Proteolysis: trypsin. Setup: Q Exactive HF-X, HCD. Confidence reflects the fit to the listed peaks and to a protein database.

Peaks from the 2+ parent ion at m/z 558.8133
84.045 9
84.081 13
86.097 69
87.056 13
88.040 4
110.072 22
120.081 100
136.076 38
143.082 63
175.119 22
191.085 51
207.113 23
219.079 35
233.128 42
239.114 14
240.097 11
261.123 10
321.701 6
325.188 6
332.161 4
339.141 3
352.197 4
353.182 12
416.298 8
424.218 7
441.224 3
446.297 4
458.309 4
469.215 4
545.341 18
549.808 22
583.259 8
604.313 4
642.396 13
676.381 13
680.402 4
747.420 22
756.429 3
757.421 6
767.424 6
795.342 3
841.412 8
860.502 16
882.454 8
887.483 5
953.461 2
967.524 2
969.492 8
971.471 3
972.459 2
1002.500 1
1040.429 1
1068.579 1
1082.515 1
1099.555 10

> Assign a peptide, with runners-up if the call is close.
{"QQIAMSAIVR": "firm, 99%"}

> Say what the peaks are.
84.045 [immonium Q-NH3], 86.097 [immonium L/I], 175.119 [y1], 239.114 [b2-H2O], 240.097 [b2-NH3], 352.197 [b3-H2O], 353.182 [b3-NH3], 424.218 [b4-NH3], 458.309 [y4], 545.341 [y5], 549.808 [p-H2O^2+], 676.381 [y6], 747.420 [y7], 860.502 [y8]